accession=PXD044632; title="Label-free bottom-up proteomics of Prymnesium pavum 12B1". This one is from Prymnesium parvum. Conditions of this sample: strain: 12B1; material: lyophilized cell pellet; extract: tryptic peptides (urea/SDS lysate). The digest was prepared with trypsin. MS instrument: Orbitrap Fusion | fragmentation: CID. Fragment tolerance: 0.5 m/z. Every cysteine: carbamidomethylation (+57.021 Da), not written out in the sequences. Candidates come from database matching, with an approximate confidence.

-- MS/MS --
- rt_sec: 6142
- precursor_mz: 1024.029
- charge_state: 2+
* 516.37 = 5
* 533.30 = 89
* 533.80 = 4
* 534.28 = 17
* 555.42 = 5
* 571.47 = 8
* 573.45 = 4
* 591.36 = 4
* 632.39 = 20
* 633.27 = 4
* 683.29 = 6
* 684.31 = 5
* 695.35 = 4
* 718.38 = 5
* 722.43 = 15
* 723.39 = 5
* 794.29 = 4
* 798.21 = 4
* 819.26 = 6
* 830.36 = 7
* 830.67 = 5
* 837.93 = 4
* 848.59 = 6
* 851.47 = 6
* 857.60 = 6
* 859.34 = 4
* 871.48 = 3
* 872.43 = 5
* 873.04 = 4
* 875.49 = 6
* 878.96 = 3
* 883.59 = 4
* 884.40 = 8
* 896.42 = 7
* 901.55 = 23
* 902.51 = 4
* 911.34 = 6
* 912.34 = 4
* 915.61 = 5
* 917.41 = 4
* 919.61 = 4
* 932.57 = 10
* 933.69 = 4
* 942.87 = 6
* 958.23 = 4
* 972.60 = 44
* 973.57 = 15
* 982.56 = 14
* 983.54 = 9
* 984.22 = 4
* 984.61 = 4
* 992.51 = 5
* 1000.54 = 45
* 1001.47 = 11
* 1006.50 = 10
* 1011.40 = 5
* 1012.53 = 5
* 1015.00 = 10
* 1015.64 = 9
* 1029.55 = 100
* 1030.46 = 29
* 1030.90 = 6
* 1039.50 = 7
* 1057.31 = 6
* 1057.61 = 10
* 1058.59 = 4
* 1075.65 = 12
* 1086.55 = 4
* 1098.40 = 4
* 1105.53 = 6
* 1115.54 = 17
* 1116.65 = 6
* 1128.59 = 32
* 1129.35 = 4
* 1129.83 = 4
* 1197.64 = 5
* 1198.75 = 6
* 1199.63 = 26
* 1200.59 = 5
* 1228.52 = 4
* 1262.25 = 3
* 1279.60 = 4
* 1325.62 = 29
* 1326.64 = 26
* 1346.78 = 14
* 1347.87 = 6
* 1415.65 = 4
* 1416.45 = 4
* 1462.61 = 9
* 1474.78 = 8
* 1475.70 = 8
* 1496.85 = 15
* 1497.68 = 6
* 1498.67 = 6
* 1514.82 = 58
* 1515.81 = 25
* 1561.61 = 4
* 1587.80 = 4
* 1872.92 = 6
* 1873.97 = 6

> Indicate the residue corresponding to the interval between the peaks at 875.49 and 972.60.
gap=97.11; residue=proline (P); residue mass=97.05

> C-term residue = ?
R = arginine.

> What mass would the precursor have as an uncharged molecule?
With 1.00728 as the proton mass, (m/z − 1.00728) × 2 = 2046.043 Da.

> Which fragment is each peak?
{"533.30": "y4", "632.39": "y5", "875.49": "y7", "972.60": "y8", "1029.55": "y9", "1128.59": "y10", "1199.63": "y11", "1346.78": "y12", "1474.78": "y13", "1587.80": "y14", "573.45": "b6", "848.59": "b8", "919.61": "b9", "1075.65": "b11", "1415.65": "b14", "1514.82": "b15", "1872.92": "b18", "516.37": "y4-NH3", "555.42": "b6-H2O", "901.55": "b9-H2O", "1000.54": "b10-H2O", "1057.61": "b11-H2O", "1496.85": "b15-H2O", "1015.00": "parent-H2O++", "633.27": "y5 13C", "1001.47": "b10-H2O 13C", "1030.46": "y9 13C", "1200.59": "y11 13C", "1347.87": "y12 13C", "1475.70": "y13 13C", "1497.68": "b15-H2O 13C", "1515.81": "b15 13C", "1873.97": "b18 13C"}

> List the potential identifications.
TVGTTLQFAVGPNEVPNFR
Conf.: confident

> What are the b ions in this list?
b6, b8, b9, b11, b14, b15 and b18.

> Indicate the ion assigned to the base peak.
m/z 1029.55, ion y9, the last 9 residues (GPNEVPNFR), charge 1+.

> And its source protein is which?
GMP phosphodiesterase delta subunit domain-containing protein (AB1Y20_019702, A0AB34JVD3), residues 104 to 122.